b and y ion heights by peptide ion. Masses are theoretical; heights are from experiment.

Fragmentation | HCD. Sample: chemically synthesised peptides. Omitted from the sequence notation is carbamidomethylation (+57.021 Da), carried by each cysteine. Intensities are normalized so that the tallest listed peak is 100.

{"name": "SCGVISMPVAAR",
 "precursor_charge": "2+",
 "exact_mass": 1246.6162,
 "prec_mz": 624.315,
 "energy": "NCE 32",
 "m_z": [175.119, 246.156, 248.070, 305.091, 317.193, 404.160, 416.262, 513.314, 517.244, 644.355, 731.387, 844.471, 943.539, 1000.561],
 "rel": [8.0, 3.0, 42.0, 58.0, 3.0, 29.0, 1.0, 37.0, 3.0, 19.0, 84.0, 100.0, 10.0, 51.0],
 "label": ["y1", "y2", "b2", "b3", "y3", "b4", "y4", "y5", "b5", "y6", "y7", "y8", "y9", "y10"]}

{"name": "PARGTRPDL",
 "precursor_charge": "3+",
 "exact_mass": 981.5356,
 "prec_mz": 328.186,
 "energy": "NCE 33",
 "m_z": [132.102, 163.103, 169.097, 247.129, 320.188, 344.182, 407.730, 426.228, 443.249, 483.267, 601.330, 658.352],
 "rel": [7.7, 1.5, 6.2, 1.5, 10.8, 10.8, 6.2, 18.5, 100.0, 3.1, 4.6, 27.7],
 "label": ["y1", "b3 2+", "b2", "y2", "b6 2+", "y3", "y7 2+", "b8 2+", "y8 2+", "b5", "y5", "y6"]}

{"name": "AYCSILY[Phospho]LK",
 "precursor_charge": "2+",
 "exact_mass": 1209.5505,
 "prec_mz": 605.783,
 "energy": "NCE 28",
 "m_z": [147.113, 235.108, 260.197, 395.138, 482.170, 488.732, 503.227, 570.264, 616.311, 729.395, 816.427, 976.457, 1139.521],
 "rel": [6.0, 31.0, 11.0, 19.0, 4.0, 46.0, 42.0, 10.0, 71.0, 43.0, 100.0, 64.0, 1.0],
 "label": ["y1", "b2", "y2", "b3", "b4", "y7 2+", "y3", "y8 2+", "y4", "y5", "y6", "y7", "y8"]}

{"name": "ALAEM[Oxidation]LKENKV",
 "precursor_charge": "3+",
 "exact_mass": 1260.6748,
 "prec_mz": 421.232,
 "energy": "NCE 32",
 "m_z": [118.086, 185.128, 246.181, 360.224, 365.727, 439.244, 489.267, 503.766, 539.284, 595.826, 617.362, 730.446, 877.481, 1006.524],
 "rel": [24.7, 93.8, 32.1, 29.6, 3.7, 37.0, 27.1, 28.4, 100.0, 8.6, 51.9, 37.0, 34.6, 7.4],
 "label": ["y1", "b2", "y2", "y3", "y6 2+", "y7 2+", "y4", "y8 2+", "y9 2+", "y10 2+", "y5", "y6", "y7", "y8"]}

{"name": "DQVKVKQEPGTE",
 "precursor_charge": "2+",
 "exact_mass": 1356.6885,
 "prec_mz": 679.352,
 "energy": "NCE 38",
 "m_z": [148.060, 244.093, 249.108, 306.130, 343.161, 403.182, 471.256, 478.264, 508.275, 526.790, 532.225, 557.809, 570.325, 698.420, 788.378, 826.478, 887.447, 955.521, 1015.542, 1114.610],
 "rel": [13.0, 100.0, 20.0, 5.0, 18.0, 49.0, 3.0, 1.0, 3.0, 1.0, 2.0, 2.0, 14.0, 1.0, 7.0, 2.0, 5.0, 6.0, 7.0, 2.0],
 "label": ["y1", "b2", "y2", "y3", "b3", "y4", "b4", "b8 2+", "y9 2+", "b9 2+", "y5", "y10 2+", "b5", "b6", "y7", "b7", "y8", "b8", "y9", "y10"]}

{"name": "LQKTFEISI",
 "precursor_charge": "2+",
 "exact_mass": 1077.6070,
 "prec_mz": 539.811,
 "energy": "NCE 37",
 "m_z": [132.102, 219.134, 242.150, 332.218, 370.245, 374.205, 471.293, 618.361, 747.404, 837.472, 860.488, 947.520],
 "rel": [63.0, 100.0, 28.0, 1.0, 6.0, 2.0, 11.0, 4.0, 27.0, 8.0, 5.0, 3.0],
 "label": ["y1", "y2", "b2", "y3", "b3", "b6 2+", "b4", "b5", "b6", "y7", "b7", "b8"]}

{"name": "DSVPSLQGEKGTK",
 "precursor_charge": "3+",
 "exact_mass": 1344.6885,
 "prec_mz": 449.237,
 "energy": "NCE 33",
 "m_z": [147.113, 203.066, 248.160, 302.135, 305.182, 374.203, 430.745, 433.277, 474.261, 522.788, 562.320, 572.322, 619.341, 747.400, 860.484, 947.516, 1044.568],
 "rel": [10.0, 23.0, 4.0, 2.0, 11.0, 2.0, 8.0, 13.0, 18.0, 100.0, 3.0, 4.0, 35.0, 20.0, 25.0, 37.0, 2.0],
 "label": ["y1", "b2", "y2", "b3", "y3", "y7 2+", "y8 2+", "y4", "y9 2+", "y10 2+", "y5", "y11 2+", "y6", "y7", "y8", "y9", "y10"]}